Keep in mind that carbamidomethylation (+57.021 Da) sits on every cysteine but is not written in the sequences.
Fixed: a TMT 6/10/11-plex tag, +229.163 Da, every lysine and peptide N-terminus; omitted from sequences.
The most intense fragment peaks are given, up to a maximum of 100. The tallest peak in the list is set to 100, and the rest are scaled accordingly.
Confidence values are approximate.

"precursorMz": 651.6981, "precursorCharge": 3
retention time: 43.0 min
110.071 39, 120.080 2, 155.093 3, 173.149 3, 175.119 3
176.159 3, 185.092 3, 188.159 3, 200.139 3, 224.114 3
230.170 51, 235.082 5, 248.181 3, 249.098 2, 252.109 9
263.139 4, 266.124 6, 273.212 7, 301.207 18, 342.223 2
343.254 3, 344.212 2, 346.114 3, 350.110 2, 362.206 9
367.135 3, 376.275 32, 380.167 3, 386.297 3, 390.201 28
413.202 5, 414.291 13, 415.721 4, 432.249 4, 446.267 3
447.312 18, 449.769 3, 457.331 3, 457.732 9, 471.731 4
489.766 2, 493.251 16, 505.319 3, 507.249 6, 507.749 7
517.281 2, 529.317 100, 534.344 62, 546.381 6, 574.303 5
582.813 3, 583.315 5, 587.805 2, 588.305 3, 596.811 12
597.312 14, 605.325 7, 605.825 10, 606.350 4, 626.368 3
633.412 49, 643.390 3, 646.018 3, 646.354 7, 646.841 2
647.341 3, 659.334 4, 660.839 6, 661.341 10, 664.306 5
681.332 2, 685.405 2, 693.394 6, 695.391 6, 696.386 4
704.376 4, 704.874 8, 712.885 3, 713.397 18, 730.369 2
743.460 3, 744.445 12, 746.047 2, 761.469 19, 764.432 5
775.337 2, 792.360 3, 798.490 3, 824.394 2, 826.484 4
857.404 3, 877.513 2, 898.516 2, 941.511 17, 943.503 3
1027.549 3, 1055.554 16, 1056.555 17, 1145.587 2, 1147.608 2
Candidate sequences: {"ALDPSLDNHQVSAK": "99%"}
Modified residues: only the fixed ones
Formula: C79[13C]8H143N21[15N]2O27
Error: -0.4 ppm
Matched intensity: 70%
Bonds covered: 13 of 13
Specificity: one end was not made by the enzyme
Matched peaks:
529.317	b3
534.344	y3
230.170	tag ion
633.412	y4
110.071	imm(H)
376.275	y1
761.469	y5
713.397	b5
447.312	y2
301.207	b1
941.511	b7
1056.555	b8 13C
1055.554	b8
597.312	b9 2+ 13C
414.291	b2
596.811	b9 2+
744.445	y5-NH3
252.109	int NH
646.354	precursor-NH3 3+ 13C
273.212	a1
695.391	b5-H2O
266.124	int HQ
660.839	b10 2+
664.306	int PSLDNH
413.202	int LDPS
826.484	b6
704.376	y11-NH3 2+
646.018	precursor-NH3 3+
224.114	int NH-CO
380.167	int NHQ
386.297	a2
449.769	y6 2+
743.460	y5-H2O
798.490	a6
588.305	b9-H2O 2+ 13C
712.885	y11 2+
367.135	int DNH
626.368	b4
185.092	int PS
587.805	b9-H2O 2+
685.405	a5

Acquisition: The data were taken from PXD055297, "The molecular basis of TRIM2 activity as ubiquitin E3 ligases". The study covers Homo sapiens and Mus musculus. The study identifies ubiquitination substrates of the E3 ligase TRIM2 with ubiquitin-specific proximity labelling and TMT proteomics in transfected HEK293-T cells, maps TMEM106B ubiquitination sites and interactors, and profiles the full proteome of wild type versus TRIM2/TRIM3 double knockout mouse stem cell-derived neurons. Conditions of this sample: method: TMT isobaric labelling, high pH reversed-phase fractionation, nanoLC-MS/MS DDA; fraction: fraction 10. Cleavage enzyme: trypsin. Fragmentation used: HCD.